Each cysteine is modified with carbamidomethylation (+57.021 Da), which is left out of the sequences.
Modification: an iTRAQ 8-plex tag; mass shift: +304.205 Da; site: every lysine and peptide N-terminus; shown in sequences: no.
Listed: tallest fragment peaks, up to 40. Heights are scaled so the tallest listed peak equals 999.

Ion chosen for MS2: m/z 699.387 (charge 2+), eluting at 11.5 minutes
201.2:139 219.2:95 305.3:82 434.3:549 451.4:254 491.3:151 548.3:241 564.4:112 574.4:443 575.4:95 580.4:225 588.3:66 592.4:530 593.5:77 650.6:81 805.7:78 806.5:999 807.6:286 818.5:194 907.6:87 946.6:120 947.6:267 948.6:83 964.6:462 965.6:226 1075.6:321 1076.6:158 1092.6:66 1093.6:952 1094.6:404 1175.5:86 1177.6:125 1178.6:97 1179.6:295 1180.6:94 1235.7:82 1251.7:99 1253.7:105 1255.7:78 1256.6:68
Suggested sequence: EGTPEEK (confidence 0.99)
Modifications: only the fixed ones; Chemical formula: C46[13C]14H100N14[15N]2O21; Matched intensity: 58%; Bonds covered: 5 of 6
What each peak is: y_1 at 451.4; y_2 at 580.4; y_4 at 806.5; y_5 at 907.6; y_6 at 964.6; b_1 at 434.3; b_2 at 491.3; b_3 at 592.4; b_5 at 818.5; b_6 at 947.6; y_6-H2O at 946.6; b_3-H2O at 574.4; a_3 at 564.4; b_3-H2O M+1 at 575.4; b_3 M+1 at 593.5; y_4 M+1 at 807.6; b_6 M+1 at 948.6; y_6 M+1 at 965.6

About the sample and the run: Organism of origin: Rattus rattus. Protease for the digest: trypsin. How were the spectra acquired? On LTQ Orbitrap Velos, using CID. Low-resolution MS/MS; allow 0.5 m/z on fragment masses.